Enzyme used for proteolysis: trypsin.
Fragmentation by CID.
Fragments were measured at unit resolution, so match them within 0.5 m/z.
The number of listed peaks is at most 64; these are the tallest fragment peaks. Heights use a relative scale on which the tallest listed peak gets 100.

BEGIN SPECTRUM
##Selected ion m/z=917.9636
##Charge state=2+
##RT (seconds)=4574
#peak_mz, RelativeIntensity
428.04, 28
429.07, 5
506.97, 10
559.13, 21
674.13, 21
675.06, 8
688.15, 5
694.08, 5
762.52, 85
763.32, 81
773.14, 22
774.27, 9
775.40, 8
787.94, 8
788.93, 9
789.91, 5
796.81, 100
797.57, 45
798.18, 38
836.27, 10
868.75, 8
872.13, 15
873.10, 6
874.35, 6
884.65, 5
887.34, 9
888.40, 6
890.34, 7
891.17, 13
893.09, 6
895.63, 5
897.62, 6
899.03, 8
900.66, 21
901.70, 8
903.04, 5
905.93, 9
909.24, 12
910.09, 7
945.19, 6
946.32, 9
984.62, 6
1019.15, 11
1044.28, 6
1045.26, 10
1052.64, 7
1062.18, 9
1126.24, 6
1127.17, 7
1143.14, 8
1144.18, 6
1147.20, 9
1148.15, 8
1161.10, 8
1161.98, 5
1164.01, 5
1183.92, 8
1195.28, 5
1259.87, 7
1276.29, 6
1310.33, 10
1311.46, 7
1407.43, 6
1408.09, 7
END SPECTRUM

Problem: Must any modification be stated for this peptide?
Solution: Nope.

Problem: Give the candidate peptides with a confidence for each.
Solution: ELPNAYQFVVDMPGVR
Confidence: almost certain

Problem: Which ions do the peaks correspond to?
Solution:
| m/z | ion |
|---|---|
| 428.04 | y4+ |
| 559.13 | y5+ +M |
| 674.13 | y6+ +D |
| 773.14 | y7+ +V |
| 872.13 | y8+ +V |
| 1019.15 | y9+ +F |
| 1147.20 | y10+ +Q |
| 1310.33 | y11+ +Y |
| 796.81 | y14++ +PNA |
| 688.15 | b6+ |
| 1062.18 | b9+ +QFV |
| 1276.29 | b11+ +VD |
| 1407.43 | b12+ +M |
| 506.97 | b5-H2O+ |
| 798.18 | b7-H2O+ |
| 945.19 | b8-H2O+ |
| 1044.28 | b9-H2O+ |
| 1045.26 | b9-NH3+ |
| 429.07 | y4+ M+1 |
| 675.06 | y6+ M+1 |
| 774.27 | y7+ M+1 |
| 873.10 | y8+ M+1 |
| 1148.15 | y10+ M+1 |
| 1311.46 | y11+ M+1 |